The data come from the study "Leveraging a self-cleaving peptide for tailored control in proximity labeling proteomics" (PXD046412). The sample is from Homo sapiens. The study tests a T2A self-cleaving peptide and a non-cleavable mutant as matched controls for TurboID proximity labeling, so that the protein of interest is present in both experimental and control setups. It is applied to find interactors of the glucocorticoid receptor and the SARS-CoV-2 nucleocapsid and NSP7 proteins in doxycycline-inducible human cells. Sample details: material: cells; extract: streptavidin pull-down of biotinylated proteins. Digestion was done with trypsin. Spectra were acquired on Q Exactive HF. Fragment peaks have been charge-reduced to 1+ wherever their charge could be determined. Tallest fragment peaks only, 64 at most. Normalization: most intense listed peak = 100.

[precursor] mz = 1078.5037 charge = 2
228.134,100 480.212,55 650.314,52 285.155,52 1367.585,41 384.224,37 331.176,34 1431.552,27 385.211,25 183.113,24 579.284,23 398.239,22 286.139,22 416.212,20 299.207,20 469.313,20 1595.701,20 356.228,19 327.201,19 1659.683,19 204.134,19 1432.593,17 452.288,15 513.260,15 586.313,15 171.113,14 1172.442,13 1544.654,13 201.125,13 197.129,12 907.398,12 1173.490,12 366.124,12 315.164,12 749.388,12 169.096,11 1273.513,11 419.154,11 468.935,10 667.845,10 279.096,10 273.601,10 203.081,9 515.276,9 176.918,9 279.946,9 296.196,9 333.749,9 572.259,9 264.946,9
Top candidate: GAVVGIDLGTTNSC[Cysteinyl]VAVM[Oxidation]EGK
Confidence in the match: 0.85
PTMs: cysteinylation on C14 and oxidation on M18
Molecular formula: C87H150N24O33S3
Calculated mass: 2154.9959 Da
Precursor error: -1.4 ppm
Backbone bonds with an ion: 11 of 20
Protein match: Stress-70 protein, mitochondrial (HSPA9, P38646)
Protein positions: 53-73
Measured neutral mass: 2154.993 Da
Explained peaks: 204.13 y(2) | 480.21 y(4) | 579.28 y(5) | 650.31 y(6) | 749.39 y(7) | 1273.51 y(11) | 1544.65 y(14) | 1659.68 y(15) | 228.13 b(3) | 327.20 b(4) | 384.22 b(5) | 315.16 y(3)-H2O | 416.21 y(4)-CH4SO | 907.40 y(8)-CH4SO | 1367.59 y(13)-CH4SO | 1595.70 y(15)-CH4SO | 299.21 a(4) | 356.23 a(5) | 286.14 GID internal | 385.21 VGID internal